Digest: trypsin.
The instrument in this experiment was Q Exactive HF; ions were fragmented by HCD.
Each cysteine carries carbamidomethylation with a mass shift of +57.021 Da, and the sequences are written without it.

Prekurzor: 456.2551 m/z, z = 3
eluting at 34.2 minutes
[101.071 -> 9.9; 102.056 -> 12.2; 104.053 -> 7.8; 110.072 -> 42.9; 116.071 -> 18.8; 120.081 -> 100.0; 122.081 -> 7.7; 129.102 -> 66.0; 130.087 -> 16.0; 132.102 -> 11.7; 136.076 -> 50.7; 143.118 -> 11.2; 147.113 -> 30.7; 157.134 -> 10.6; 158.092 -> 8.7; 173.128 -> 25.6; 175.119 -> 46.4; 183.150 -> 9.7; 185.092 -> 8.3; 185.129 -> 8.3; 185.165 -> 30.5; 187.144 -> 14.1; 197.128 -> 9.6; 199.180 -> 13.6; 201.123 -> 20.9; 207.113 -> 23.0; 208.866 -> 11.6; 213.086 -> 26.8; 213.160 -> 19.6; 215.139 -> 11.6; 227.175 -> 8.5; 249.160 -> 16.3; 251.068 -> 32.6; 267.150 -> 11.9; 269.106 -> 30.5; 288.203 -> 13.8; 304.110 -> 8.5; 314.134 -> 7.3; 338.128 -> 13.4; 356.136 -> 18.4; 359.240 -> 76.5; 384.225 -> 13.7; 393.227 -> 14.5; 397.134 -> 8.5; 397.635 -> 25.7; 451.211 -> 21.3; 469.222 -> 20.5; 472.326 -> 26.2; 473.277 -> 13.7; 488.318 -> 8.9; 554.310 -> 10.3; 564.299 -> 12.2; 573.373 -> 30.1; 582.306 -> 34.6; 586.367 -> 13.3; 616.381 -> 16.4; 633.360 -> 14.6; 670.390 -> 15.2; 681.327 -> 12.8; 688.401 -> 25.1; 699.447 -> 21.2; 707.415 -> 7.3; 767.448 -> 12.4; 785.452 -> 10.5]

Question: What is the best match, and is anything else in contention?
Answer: MHSLLPDTIAIR (secure, 99%)

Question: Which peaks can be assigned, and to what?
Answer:
* 104.053 = imm(M)
* 110.072 = imm(H)
* 158.092 = y1-NH3
* 175.119 = y1
* 269.106 = b2
* 288.203 = y2
* 314.134 = int(PDT)
* 338.128 = b3-H2O
* 356.136 = b3
* 359.240 = y3
* 384.225 = y7-H2O(2+)
* 393.227 = y7(2+)
* 451.211 = b4-H2O
* 469.222 = b4
* 472.326 = y4
* 554.310 = a5
* 564.299 = b5-H2O
* 573.373 = y5
* 582.306 = b5
* 670.390 = y6-H2O
* 688.401 = y6
* 767.448 = y7-H2O
* 785.452 = y7

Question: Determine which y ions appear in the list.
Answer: y1, y2, y3, y4, y5, y6 and y7.

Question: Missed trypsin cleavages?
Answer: No missed sites.

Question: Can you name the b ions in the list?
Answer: b2, b3, b4 and b5.